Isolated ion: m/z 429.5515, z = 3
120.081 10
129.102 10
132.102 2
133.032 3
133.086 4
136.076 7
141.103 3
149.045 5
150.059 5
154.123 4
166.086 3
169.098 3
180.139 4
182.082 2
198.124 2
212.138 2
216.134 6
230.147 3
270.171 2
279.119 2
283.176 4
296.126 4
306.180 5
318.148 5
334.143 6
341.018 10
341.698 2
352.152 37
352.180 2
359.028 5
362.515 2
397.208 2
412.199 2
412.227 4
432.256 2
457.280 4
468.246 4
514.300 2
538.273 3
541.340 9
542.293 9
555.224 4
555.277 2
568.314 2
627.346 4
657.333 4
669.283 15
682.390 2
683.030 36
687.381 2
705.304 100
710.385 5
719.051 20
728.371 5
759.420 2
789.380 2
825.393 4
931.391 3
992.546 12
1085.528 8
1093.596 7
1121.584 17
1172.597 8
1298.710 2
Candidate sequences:
1. NPASKFSSASKY (90%)
Elemental formula: C57H87N15O19
Monoisotopic mass: 1285.6303 Da
Mass error: +1.9 ppm
Backbone bonds with an ion: 7 of 11
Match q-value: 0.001
Neutral mass: 1285.633 Da
Residues the ladder does not order: A3-K5, F6-S7, S10-K11
Explained peaks: y(1) 182.08, y(3) 397.21, y(4) 468.25, y(5) 555.28, y(7) 789.38, y(10)++ 538.27, y(11) 1172.60, immonium F 120.08, immonium Y 136.08

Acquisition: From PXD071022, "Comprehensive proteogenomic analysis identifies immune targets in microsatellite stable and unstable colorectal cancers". The biological source of the sample is Homo sapiens. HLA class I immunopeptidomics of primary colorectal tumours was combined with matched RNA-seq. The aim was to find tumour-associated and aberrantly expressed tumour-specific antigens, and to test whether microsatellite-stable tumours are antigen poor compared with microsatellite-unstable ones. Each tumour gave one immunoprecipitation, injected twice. No protease was added before measurement. Spectrometer: Orbitrap Ascend.